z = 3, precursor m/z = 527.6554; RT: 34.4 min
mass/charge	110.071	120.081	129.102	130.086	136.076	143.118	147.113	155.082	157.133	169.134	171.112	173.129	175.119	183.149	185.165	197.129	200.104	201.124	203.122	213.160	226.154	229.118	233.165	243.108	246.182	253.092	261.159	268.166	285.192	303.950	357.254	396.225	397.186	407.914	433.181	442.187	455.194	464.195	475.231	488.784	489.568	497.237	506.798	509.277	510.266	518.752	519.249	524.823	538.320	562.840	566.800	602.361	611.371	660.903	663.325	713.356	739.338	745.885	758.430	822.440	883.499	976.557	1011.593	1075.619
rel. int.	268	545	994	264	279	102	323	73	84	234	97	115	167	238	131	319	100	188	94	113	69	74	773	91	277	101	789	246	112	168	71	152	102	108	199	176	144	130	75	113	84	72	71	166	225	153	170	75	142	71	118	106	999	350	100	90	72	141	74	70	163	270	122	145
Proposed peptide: LFVPIKGRPTPEVK [0.99]
Modifications: none
Share of listed intensity explained: 46%
Precursor neutral mass: 1579.944 Da
Residues the ladder does not order: L1-F2, G7-E12
Annotated peaks: 120.081 = imm F, 129.102 = y1-H2O, 130.086 = y1-NH3, 147.113 = y1, 233.165 = a2, 246.182 = y2, 261.159 = b2, 407.914 = y11³⁺, 562.840 = y10²⁺, 602.361 = y11-H2O²⁺, 611.371 = y11²⁺, 660.903 = y12²⁺, 883.499 = y8, 1011.593 = y9

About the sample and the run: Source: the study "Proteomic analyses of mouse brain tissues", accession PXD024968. The sample under study is from Mus musculus. Digested with trypsin. Fragmentation was carried out by HCD, with Q Exactive HF as the instrument.